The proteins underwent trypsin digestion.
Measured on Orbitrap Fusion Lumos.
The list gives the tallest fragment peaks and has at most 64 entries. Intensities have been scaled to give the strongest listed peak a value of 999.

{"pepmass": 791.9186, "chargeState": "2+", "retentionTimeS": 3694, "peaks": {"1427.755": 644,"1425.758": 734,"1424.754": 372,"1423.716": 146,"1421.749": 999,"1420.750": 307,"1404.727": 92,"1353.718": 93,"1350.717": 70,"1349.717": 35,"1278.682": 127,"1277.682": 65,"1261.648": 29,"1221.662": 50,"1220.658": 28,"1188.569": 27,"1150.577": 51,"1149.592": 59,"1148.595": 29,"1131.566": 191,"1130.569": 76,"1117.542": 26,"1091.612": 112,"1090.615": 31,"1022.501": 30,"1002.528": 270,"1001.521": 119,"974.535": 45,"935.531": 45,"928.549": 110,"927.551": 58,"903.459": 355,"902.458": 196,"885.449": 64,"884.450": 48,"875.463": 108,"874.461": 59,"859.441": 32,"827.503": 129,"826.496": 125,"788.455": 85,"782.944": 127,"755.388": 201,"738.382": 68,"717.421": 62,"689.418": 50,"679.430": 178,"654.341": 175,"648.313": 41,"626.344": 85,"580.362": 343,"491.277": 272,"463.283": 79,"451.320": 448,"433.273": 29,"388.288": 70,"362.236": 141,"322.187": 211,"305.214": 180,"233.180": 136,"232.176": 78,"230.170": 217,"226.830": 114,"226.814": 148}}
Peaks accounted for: 322.187 y2; 648.313 y5; 1022.501 y9; 1150.577 y10; 433.273 b1; 717.421 b4; 788.455 b5; 935.531 b6; 1261.648 b9; 305.214 whole tag
Likeliest peptide: (+304.21)-QQGVAFPNDFR (prob. 90%)
Modifications: a TMTpro tag on the N-terminus | Formula: C65[13C]7H108N18[15N]2O20 | Mass error: +0.1 ppm | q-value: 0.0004 | Order not fixed by the main ion series: G3-V4, P7-D9, F10-R11